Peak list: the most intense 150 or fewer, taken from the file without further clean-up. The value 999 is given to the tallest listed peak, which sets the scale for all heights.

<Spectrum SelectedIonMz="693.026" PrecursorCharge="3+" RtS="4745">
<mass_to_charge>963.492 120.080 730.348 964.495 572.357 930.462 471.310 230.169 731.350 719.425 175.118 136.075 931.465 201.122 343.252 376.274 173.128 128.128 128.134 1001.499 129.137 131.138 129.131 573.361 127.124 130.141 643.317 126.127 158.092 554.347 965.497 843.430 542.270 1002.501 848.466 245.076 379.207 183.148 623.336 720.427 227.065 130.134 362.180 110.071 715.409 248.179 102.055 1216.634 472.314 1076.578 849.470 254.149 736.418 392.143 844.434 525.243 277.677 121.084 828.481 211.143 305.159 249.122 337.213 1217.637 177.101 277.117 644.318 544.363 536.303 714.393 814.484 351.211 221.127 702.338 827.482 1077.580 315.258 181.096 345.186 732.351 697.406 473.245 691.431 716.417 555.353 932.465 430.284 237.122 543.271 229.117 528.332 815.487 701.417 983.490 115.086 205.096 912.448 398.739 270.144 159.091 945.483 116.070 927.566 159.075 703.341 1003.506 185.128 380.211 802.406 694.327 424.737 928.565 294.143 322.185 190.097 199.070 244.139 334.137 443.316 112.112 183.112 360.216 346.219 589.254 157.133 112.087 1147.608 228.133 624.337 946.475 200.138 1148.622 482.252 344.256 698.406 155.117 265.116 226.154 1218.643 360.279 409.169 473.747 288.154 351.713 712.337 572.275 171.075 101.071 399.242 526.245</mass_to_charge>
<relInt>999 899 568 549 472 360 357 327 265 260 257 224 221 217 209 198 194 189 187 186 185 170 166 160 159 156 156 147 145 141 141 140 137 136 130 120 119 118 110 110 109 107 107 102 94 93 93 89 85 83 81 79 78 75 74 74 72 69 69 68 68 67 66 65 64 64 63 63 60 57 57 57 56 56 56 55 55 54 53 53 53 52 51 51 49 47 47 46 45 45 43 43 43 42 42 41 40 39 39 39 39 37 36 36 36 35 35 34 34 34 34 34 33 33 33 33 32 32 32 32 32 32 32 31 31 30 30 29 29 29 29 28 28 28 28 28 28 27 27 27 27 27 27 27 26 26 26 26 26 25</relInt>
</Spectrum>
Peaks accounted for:
imm(Q)	101.071
imm(E)	102.055
imm(R-NH3)	112.087
imm(F)	120.080
imm(F) iso1	121.084
reporter ion	126.127
reporter ion	127.124
reporter ion	128.128
reporter ion	128.134
reporter ion	129.131
reporter ion	129.137
reporter ion	130.134
reporter ion	130.141
reporter ion	131.138
imm(Y)	136.075
int(LA-CO)	157.133
y1-NH3	158.092
int(AS)	159.075
int(SI-CO)	173.128
y1	175.118
int(GF-CO)	177.101
int(SI-H2O)	183.112
int(LA)	185.128
int(SI)	201.122
int(GF)	205.096
int(TF-CO)	221.127
int(ED-H2O)	227.065
int(DL)	229.117
whole tag	230.169
int(TY-CO)	237.122
int(ED)	245.076
int(TF)	249.122
int(TY)	265.116
int(SIS-H2O)	270.144
int(FE)	277.117
int(SIS)	288.154
y2-NH3	305.159
a1	315.258
y2	322.185
b1	343.252
b1 iso1	344.256
y3-NH3	362.180
y3	379.207
y3 iso1	380.211
int(FED)	392.143
int(STYG)	409.169
a2	443.316
b2	471.310
b2 iso1	472.314
y4-NH3	525.243
y4-NH3 iso1	526.245
y4	542.270
y4 iso1	543.271
a3	544.363
b3-H2O	554.347
b3-H2O iso1	555.353
b3	572.357
b3 iso1	573.361
y5	643.317
y5 iso1	644.318
a4	691.431
b4-H2O	701.417
y6-H2O	712.337
b4	719.425
b4 iso1	720.427
y6	730.348
y6 iso1	731.350
y6 iso2	732.351
y7	843.430
y7 iso1	844.434
b5	848.466
b5 iso1	849.470
y8-H2O	912.448
y8	930.462
y8 iso1	931.465
y8 iso2	932.465
b6-H2O	945.483
b6	963.492
b6 iso1	964.495
b6 iso2	965.497
y9-H2O	983.490
y9	1001.499
y9 iso1	1002.501
y9 iso2	1003.506
b7	1076.578
b7 iso1	1077.580
b8	1147.608
b8 iso1	1148.622
b9-H2O	1216.634
b9-H2O iso1	1217.637
b9-H2O iso2	1218.643
Rank 1: (tmt)-LQTFEDLASISTYGFR
ID confidence: 99%
Lower-ranked matches: none in contention
PTMs: a TMT 6/10/11-plex tag on the N-terminus
Elemental formula: C92[13C]4H146N21[15N]O29
Calculated mass: 2076.0731 Da
Backbone bonds with an ion: 15 of 15
Taxon: Mus musculus
Neutral mass: 2076.056 Da
Order not fixed by the main ion series: none

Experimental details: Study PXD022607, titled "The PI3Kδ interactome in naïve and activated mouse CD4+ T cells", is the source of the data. The sample analysed here came from Mus musculus. Sample conditions: material: CD4+ T cell blasts; extract: streptavidin affinity purification; mixed: p110δ-AviTag vs control pull-down, unstimulated vs TCR-stimulated. enzyme=trypsin. Tandem mass spectra were obtained on Q Exactive Plus by means of HCD fragmentation.